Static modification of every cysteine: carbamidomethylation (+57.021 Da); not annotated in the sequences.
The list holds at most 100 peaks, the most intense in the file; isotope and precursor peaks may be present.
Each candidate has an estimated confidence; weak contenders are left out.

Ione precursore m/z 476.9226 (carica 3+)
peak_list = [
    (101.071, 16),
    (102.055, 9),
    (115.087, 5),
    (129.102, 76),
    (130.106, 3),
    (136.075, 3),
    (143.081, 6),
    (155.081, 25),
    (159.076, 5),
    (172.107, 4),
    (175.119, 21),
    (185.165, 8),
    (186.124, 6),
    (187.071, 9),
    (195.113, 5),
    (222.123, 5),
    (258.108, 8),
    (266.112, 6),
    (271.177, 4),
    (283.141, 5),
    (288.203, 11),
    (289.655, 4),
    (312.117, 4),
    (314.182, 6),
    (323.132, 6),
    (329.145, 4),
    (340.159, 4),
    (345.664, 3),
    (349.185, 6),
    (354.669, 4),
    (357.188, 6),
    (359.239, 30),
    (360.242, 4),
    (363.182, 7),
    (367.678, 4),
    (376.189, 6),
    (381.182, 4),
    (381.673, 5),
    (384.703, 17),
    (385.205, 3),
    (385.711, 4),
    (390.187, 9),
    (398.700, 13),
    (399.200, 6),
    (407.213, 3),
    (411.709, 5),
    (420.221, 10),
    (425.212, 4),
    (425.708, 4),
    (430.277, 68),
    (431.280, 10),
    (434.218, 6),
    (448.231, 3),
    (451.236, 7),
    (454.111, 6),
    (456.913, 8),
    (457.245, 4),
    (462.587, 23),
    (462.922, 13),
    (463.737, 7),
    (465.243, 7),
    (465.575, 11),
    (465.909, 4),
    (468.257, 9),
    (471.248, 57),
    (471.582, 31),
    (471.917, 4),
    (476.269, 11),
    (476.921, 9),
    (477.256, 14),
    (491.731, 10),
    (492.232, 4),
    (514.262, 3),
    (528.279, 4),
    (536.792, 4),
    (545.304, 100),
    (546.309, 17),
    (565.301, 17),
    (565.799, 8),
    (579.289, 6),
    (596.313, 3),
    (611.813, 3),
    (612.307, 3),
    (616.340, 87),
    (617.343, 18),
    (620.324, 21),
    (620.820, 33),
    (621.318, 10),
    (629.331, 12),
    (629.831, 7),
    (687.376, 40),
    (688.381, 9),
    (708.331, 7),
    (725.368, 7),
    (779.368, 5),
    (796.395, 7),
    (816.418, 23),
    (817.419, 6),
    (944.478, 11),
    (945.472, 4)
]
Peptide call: [Carbamyl]-KQGKQEAADAALR
Assignment confidence: 0.85
Could also be: K[Carbamyl]QGKQEAADAALR (prob. 0.05)
Chemical formula: C58H101N21O21
Precursor mass error: -1.5 ppm
Bond coverage: 12 of 12
From protein: Double-stranded RNA-specific adenosine deaminase (ADAR, P55265)
Protein positions: 778-790
Marked peaks (best match): y_5 at 545.30, y_6 at 616.34, y_4 at 430.28, precursor-NH3(3+) at 471.25, y_7 at 687.38, y_12-NH3(2+) at 620.82, precursor-NH3(3+)+i at 471.58, y_3 at 359.24, y_8 at 816.42, y_1 at 175.12, y_12-H2O(2+) at 620.32, y_6+i at 617.34, y_11(2+) at 565.30, y_5+i at 546.31, imm Q at 101.07, precursor(3+)+i at 477.26, b_7-NH3(2+) at 398.70, y_12(2+) at 629.33, y_9 at 944.48, y_2 at 288.20, y_4+i at 431.28, b_9-NH3(2+) at 491.73, y_12-NH3(2+)+i at 621.32, y_7+i at 688.38, precursor(3+) at 476.92, int. AD at 187.07, b_4-NH3 at 468.26, imm E at 102.06, int. QE at 258.11, y_11(2+)+i at 565.80, y_12(2+)+i at 629.83, b_7-NH3 at 796.40, b_6-NH3(2+) at 363.18, y_9-H2O(2+) at 463.74, int. GK at 186.12, b_8-NH3(2+) at 434.22, b_3 at 357.19, int. QGK at 314.18, b_7-NH3(2+)+i at 399.20, int. AA at 143.08, y_8+i at 817.42, int. AD-CO at 159.08, int. AA-CO at 115.09, b_2-NH3 at 283.14, y_5-NH3 at 528.28, b_9-NH3(2+)+i at 492.23, int. QEA at 329.15, b_3-NH3 at 340.16, y_2-NH3 at 271.18, b_1 at 172.11, precursor-NH3(3+)+2i at 471.92, y_3+i at 360.24, y_10(2+) at 536.79, b_5-NH3 at 596.31, b_7(2+) at 407.21

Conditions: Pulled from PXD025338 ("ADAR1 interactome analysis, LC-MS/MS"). Species sampled: Homo sapiens. Peptides were produced with trypsin as the protease. Instrument used: Q Exactive. Fragmentation used: HCD.